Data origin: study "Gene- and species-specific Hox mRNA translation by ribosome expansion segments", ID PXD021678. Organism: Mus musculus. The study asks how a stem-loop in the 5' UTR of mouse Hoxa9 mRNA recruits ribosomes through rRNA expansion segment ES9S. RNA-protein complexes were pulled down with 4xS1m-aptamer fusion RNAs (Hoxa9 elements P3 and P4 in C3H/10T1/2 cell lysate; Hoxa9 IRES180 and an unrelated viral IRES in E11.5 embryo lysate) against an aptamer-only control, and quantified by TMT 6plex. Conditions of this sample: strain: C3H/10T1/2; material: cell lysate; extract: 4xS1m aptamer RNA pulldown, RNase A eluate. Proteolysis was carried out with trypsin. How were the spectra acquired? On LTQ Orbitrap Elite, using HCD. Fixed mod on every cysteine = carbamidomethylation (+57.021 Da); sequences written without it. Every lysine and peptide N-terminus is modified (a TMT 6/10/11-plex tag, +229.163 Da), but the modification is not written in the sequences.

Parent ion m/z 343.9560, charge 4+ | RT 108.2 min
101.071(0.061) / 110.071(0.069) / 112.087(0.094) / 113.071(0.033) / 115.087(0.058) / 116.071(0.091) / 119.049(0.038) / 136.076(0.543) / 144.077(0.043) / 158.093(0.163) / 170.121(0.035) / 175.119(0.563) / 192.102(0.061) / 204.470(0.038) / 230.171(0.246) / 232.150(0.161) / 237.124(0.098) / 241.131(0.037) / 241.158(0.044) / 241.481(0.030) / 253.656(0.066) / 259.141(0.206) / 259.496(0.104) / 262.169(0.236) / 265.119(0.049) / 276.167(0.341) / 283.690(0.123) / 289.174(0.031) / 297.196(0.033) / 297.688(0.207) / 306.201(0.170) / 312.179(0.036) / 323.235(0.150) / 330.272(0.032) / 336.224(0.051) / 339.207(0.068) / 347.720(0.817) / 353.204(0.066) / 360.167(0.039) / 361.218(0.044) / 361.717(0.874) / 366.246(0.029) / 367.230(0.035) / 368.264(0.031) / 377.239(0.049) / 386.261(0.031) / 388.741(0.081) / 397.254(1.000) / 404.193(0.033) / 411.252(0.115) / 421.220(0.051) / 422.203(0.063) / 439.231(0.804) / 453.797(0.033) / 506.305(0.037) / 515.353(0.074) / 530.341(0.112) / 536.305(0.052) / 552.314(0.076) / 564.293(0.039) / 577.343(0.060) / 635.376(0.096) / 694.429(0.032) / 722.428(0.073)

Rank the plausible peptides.
HRAQVIYTR - 0.99

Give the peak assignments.
Q immonium (101.071), H immonium (110.071), R-NH3 immonium (112.087), Y immonium (136.076), y1-NH3 (158.093), y1 (175.119), whole tag (230.171), internal YT-CO (237.124), b4 3+ (241.481), b2-NH3 2+ (253.656), y2-NH3 (259.141), b2 2+ (262.169), internal YT (265.119), y2 (276.167), b3-NH3 2+ (289.174), b3 2+ (297.688), b4-NH3 2+ (353.204), b4 2+ (361.717), b1 (367.230), b5 2+ (411.252), y3-H2O (421.220), y3-NH3 (422.203), y3 (439.231), b2-NH3 (506.305), y4 (552.314), b3-NH3 (577.343), a4 (694.429), b4 (722.428)

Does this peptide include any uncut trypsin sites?
1, located after R2.

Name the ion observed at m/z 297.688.
m/z 297.688 is assigned as b3 2+, that is, the first 3 residues (HRA), charge 2+.

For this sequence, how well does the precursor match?
Computed m/z 343.9557, giving +0.8 ppm error.

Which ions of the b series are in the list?
b1, b2, b3, b4 and b5.